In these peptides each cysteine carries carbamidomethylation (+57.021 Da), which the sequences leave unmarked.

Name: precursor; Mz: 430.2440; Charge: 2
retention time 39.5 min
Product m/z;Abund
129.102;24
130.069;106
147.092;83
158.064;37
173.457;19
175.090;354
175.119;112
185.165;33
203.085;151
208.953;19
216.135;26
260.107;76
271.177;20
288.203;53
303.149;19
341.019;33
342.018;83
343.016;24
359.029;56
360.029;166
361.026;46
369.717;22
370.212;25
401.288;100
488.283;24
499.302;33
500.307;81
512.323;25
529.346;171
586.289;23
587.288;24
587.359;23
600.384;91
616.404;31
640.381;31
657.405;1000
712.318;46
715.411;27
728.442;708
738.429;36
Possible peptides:
- MAGAQILR: 0.99
Formula: C36H66N12O10S; Theoretical neutral mass: 858.4746 Da; Mass error: -1.3 ppm; Explained intensity: 72%; From protein: Phospho-2-dehydro-3-deoxyheptonate aldolase (aroF, A0A916NUH4); Location: 124-131; Protein's organism: Dehalococcoides mccartyi; Neutral mass: 858.473 Da; Order not shown by the fragments: none
Interpreted peaks: a2 = 175.090; y1 = 175.119; b2 = 203.085; b3 = 260.107; y2-NH3 = 271.177; y2 = 288.203; GAQI internal = 370.212; y3 = 401.288; y4-NH3 = 512.323; y4 = 529.346; y5 = 600.384; y6-NH3 = 640.381; y6 = 657.405; y7 = 728.442

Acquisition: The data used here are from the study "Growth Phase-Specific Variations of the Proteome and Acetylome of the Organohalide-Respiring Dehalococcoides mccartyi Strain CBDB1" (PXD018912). In terms of species, the sample is from Dehalococcoides mccartyi CBDB1. The sample: strain: CBDB1; material: cells; medium: carbonate-buffered synthetic medium with acetate, hydrogen and 1,2,3-trichlorobenzene. Digestion of the proteins employed trypsin.